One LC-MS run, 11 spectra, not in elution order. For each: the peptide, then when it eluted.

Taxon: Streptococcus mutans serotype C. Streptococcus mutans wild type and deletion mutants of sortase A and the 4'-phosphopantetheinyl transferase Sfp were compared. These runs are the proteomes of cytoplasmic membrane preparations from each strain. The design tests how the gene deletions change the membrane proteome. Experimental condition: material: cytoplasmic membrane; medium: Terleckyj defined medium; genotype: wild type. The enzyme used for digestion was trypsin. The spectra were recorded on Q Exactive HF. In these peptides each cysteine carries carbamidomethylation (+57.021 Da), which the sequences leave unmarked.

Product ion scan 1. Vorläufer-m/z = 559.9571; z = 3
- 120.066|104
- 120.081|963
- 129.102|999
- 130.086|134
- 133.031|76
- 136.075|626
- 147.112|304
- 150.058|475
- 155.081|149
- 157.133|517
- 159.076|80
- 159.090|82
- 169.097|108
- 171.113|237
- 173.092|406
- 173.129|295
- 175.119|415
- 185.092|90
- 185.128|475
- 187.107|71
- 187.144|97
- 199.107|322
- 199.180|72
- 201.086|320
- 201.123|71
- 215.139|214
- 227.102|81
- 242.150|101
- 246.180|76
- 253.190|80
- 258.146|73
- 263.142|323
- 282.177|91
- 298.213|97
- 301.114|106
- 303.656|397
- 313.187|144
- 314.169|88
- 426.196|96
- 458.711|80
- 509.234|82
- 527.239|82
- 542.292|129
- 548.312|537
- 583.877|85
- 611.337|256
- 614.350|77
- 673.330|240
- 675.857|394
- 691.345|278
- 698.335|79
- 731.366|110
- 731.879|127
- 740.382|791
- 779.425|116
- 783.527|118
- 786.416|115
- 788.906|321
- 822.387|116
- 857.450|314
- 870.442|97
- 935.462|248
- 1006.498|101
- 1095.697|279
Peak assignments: y_1 175.119; y_4 548.312; y_9(2+) 611.337; y_10(2+) 675.857; y_11(2+) 740.382; y_12(2+) 788.906; b_2 199.107; b_8(2+) 509.234; y_11-H2O(2+) 731.366; a_2 171.113; F immonium 120.081; Y immonium 136.075
Sequence: TPEEFREQLPYIR (0.99)
Eluted at 62.5 min

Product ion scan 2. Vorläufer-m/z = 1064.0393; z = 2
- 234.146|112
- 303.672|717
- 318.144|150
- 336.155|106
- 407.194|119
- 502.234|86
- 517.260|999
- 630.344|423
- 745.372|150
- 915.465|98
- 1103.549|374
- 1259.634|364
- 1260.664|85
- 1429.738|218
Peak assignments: y_2 234.146; y_5 517.260; y_6 630.344; y_7 745.372; y_9 915.465; y_11 1103.549; y_13 1259.634; y_15 1429.738; b_3 336.155; b_4 407.194; b_3-H2O 318.144
Sequence: ATYAQYGLGVSTGIDLPGESK (0.90)
Eluted at 88.6 min

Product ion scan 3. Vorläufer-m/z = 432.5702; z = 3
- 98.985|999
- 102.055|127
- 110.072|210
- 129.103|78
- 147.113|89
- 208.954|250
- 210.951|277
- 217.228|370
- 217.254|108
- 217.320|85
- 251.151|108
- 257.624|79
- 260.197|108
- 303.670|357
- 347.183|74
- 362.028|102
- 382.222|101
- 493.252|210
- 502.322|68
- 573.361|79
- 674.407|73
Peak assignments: y_1 147.113; y_2 260.197; y_4 502.322; y_5 573.361; y_6 674.407; b_2 251.151; b_4 493.252; y_1-H2O 129.103; b_3-H2O 347.183; E immonium 102.055; H immonium 110.072
Sequence: HLNQETAIEIK (0.99)
Eluted at 29.8 min

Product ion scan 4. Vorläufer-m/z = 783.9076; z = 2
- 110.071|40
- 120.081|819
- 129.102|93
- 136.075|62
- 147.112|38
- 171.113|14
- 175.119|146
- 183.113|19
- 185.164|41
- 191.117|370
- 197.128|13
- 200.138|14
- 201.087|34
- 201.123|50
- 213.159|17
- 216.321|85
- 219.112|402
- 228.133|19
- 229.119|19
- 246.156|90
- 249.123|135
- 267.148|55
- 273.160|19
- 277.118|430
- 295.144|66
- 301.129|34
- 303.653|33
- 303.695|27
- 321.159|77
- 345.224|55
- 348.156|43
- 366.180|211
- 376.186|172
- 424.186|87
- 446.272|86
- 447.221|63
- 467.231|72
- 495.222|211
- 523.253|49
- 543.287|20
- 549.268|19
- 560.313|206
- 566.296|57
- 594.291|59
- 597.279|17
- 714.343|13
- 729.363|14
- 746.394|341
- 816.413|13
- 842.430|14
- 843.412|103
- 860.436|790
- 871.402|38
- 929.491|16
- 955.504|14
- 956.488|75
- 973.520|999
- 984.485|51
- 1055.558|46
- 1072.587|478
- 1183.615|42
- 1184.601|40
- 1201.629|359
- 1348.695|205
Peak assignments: y_1 175.119; y_2 246.156; y_3 345.224; y_4 446.272; y_5 560.313; y_6 746.394; y_7 860.436; y_8 973.520; y_9 1072.587; y_10 1201.629; y_11 1348.695; b_2 219.112; b_3 366.180; b_4 495.222; b_5 594.291; y_5-NH3 543.287; y_6-NH3 729.363; y_7-H2O 842.430; y_7-NH3 843.412; y_8-H2O 955.504; y_8-NH3 956.488; y_9-NH3 1055.558; y_10-H2O 1183.615; y_10-NH3 1184.601; a_2 191.117; a_4 467.231; a_5 566.296; VA internal 171.113; TV-H2O internal 183.113; VI-CO internal 185.164; IN-CO internal 200.138; TV internal 201.123; VI internal 213.159; IN internal 228.133; EV internal 229.119; FE-CO internal 249.123; FF-CO internal 267.148; FE internal 277.118; FF internal 295.144; NW internal 301.129; FEV internal 376.186; FFE internal 424.186; FFEV internal 523.253; F immonium 120.081
Sequence: AFFEVINWNTVAR (0.99)
Eluted at 104.4 min

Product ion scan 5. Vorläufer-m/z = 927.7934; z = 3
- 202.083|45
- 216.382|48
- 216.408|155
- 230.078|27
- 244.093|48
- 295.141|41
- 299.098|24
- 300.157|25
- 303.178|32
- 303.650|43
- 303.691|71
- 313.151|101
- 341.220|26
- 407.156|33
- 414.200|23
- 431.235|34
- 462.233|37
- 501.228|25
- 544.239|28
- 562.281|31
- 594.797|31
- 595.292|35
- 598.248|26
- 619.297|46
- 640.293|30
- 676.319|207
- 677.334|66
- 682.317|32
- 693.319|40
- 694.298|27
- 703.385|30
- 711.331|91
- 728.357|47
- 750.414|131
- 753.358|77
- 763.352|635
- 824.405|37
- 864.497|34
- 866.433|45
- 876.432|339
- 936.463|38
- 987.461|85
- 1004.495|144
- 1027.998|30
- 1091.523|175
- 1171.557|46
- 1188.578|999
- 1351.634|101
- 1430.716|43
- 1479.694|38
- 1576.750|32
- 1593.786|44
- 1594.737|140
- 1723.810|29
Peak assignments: y_2 303.178; y_3 431.235; y_4 562.281; y_5 619.297; y_6 676.319; y_7 763.352; y_8 876.432; y_9 1004.495; y_10 1091.523; y_11 1188.578; y_11(2+) 594.797; y_12 1351.634; y_13 1479.694; y_14 1594.737; b_3 300.157; b_4 414.200; b_5 501.228; b_7 728.357; b_13 1430.716; b_14 1593.786; y_9-NH3 987.461; y_11-NH3 1171.557; b_6-NH3 598.248; b_7-NH3 711.331; b_8-NH3 824.405; b_14-NH3 1576.750; NS internal 202.083; DN internal 230.078; DQ internal 244.093; PSQ-H2O internal 295.141; PSQ internal 313.151; NLL internal 341.220; DQY internal 407.156; AFKD internal 462.233
Sequence: ALDNSNLLAFKDQYPSQLSGGMQQR (0.99)
Eluted at 82.1 min

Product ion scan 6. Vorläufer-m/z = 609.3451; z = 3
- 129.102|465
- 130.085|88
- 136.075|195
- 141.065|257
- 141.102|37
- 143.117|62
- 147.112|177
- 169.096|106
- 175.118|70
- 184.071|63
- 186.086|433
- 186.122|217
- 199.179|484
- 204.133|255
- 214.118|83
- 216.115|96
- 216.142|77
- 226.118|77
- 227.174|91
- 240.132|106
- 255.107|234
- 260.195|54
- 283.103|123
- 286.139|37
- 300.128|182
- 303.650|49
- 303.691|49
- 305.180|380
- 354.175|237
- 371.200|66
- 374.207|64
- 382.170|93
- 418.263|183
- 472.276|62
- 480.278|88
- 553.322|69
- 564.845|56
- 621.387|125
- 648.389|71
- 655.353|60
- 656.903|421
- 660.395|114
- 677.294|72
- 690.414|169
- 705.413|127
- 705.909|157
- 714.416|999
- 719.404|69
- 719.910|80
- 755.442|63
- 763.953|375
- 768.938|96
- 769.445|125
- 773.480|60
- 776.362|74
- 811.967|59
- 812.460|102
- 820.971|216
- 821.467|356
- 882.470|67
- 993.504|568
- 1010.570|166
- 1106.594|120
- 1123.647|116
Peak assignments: y_1 147.112; y_2 204.133; y_3 305.180; y_4 418.263; y_6 660.395; y_7 773.480; y_10(2+) 564.845; y_11(2+) 621.387; y_12(2+) 656.903; y_13(2+) 714.416; y_14(2+) 763.953; y_15(2+) 820.971; b_3 186.086; b_4 300.128; y_1-H2O 129.102; y_1-NH3 130.085; y_2-H2O 186.122; y_12-NH3(2+) 648.389; y_13-H2O(2+) 705.413; y_13-NH3(2+) 705.909; y_14-NH3(2+) 755.442; y_15-H2O(2+) 811.967; y_15-NH3(2+) 812.460; b_4-NH3 283.103; b_5-NH3 382.170; NV internal 214.118; VDA internal 286.139; y_15(2+) iso1 821.467
Sequence: GGANVDALRAQLNKLTGK (0.99)
Eluted at 69.5 min

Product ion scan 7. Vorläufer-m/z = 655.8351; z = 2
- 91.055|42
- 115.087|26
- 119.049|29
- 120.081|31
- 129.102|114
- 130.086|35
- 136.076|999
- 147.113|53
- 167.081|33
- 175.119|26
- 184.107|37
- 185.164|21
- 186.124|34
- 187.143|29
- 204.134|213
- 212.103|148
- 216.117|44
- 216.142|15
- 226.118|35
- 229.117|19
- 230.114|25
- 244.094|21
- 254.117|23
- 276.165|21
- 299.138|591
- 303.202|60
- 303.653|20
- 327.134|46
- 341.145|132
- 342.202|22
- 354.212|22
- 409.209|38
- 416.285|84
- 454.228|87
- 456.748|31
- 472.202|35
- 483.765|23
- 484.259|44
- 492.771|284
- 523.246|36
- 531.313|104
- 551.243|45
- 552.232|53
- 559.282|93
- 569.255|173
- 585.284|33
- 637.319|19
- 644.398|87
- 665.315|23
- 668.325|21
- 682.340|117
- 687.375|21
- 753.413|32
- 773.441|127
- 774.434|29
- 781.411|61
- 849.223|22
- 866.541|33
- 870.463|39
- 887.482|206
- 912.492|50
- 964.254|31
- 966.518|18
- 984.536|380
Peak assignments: y_1 147.113; y_2 204.134; y_3 303.202; y_4 416.285; y_5 531.313; y_6 644.398; y_7 773.441; y_8 887.482; y_9 984.536; y_9(2+) 492.771; b_2 327.134; y_1-H2O 129.102; y_1-NH3 130.086; y_2-H2O 186.124; y_8-NH3 870.463; y_9-H2O 966.518; y_9-H2O(2+) 483.765; y_9-NH3(2+) 484.259; a_2 299.138; PN-CO internal 184.107; PN internal 212.103; LD internal 229.117; NE internal 244.094; PNE internal 341.145; LDL internal 342.202; PNEL internal 454.228; NELD internal 472.202; PNELD internal 569.255; PNELDL internal 682.340; Y immonium 136.076
Sequence: YYPNELDLVGK (0.99)
Eluted at 67.7 min

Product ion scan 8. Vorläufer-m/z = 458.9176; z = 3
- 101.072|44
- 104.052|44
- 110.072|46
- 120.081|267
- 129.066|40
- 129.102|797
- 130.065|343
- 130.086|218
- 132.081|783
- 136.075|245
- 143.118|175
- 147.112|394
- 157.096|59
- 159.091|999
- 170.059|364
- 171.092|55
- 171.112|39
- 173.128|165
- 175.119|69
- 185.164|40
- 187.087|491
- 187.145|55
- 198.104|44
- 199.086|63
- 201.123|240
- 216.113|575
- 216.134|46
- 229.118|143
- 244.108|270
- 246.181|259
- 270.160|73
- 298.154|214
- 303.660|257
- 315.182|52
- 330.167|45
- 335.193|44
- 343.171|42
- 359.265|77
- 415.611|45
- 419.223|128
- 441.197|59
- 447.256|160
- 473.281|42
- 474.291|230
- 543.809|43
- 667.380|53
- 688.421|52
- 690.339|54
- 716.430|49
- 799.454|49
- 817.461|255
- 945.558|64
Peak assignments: y_1 147.112; y_2 246.181; y_3 359.265; y_4 474.291; y_6 688.421; y_7 817.461; y_8 945.558; y_8(2+) 473.281; b_2 244.108; y_1-H2O 129.102; y_1-NH3 130.086; y_7-H2O 799.454; a_2 216.113; TID internal 330.167; W immonium 159.091
Sequence: GWWKETIDIVK (0.99)
Eluted at 74.9 min

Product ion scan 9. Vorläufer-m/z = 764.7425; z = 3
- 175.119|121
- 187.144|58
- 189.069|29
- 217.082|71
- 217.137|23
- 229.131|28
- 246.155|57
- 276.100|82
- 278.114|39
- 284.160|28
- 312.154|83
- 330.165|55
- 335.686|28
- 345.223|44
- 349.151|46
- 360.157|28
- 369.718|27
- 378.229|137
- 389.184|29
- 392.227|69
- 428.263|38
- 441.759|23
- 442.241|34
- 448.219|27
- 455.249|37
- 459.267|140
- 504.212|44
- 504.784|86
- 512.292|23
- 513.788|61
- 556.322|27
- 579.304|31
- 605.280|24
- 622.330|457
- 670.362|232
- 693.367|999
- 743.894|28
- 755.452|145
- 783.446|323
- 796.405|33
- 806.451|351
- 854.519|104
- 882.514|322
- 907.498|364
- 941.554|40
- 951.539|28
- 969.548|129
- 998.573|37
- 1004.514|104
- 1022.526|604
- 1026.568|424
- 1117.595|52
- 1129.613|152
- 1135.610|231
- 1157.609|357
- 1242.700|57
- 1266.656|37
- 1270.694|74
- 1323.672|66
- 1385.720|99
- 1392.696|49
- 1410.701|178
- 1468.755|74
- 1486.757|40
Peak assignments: y_1 175.119; y_2 246.155; y_3 345.223; y_4 459.267; y_5 622.330; y_6 693.367; y_7 806.451; y_8 907.498; y_9 1022.526; y_10 1135.610; y_11 1266.656; y_12 1323.672; y_13 1410.701; b_4 428.263; b_5 556.322; b_6 670.362; b_6(2+) 335.686; b_7 783.446; b_7(2+) 392.227; b_8 882.514; b_8(2+) 441.759; b_9 969.548; b_10 1026.568; b_10(2+) 513.788; b_11 1157.609; b_11(2+) 579.304; b_12 1270.694; b_13 1385.720; b_14 1486.757; b_14(2+) 743.894; y_2-NH3 229.131; y_4-NH3 442.241; y_9-H2O 1004.514; y_10-H2O 1117.595; y_13-H2O 1392.696; b_9-H2O 951.539; b_10-H2O(2+) 504.784; b_14-H2O 1468.755; a_7 755.452; a_8 854.519; a_9 941.554; a_10 998.573; a_11 1129.613; a_12 1242.700; GM internal 189.069; DT internal 217.082; SGM internal 276.100; YN internal 278.114; LDT-H2O internal 312.154; LDT internal 330.165; AYN internal 349.151; MLD internal 360.157; SGML internal 389.184; AYNV internal 448.219; LRQN internal 512.292
Sequence: SALRQNIVSGMLDTIAYNVAR (0.99)
Eluted at 108.4 min

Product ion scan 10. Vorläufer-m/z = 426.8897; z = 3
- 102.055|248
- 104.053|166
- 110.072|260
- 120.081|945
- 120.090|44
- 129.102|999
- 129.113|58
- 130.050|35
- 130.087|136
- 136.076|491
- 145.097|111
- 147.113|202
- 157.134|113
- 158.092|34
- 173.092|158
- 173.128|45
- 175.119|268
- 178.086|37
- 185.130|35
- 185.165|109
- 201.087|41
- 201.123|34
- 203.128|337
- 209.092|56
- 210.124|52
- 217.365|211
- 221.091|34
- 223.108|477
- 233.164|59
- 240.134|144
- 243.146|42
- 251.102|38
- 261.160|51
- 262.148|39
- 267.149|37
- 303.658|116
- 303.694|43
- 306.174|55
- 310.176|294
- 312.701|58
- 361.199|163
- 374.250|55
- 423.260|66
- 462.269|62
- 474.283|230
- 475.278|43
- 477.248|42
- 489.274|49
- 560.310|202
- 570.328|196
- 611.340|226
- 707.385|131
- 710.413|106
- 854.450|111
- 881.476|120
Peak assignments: y_1 147.113; y_2 310.176; y_3 423.260; y_4 570.328; b_5 477.248; y_1-H2O 129.102; y_1-NH3 130.087; M immonium 104.053; F immonium 120.081; Y immonium 136.076
Sequence: KGYAGTMFLYK (0.99)
Eluted at 46.9 min

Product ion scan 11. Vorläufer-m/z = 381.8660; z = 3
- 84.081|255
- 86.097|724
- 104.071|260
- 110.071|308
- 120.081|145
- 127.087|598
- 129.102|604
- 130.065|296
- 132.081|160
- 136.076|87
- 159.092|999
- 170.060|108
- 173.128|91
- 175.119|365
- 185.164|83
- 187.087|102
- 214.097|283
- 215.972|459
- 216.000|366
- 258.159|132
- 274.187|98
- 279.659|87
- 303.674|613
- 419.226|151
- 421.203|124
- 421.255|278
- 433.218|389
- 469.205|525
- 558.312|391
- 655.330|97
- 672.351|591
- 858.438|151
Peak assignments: y_1 175.119; y_2 274.187; y_3 421.255; y_4 558.312; y_4(2+) 279.659; y_5 672.351; y_6 858.438; y_5-NH3 655.330; y_6-NH3(2+) 421.203; a_2 258.159; H immonium 110.071; F immonium 120.081; W immonium 159.092
Sequence: VWWNHFVR (0.99)
Eluted at 64.8 min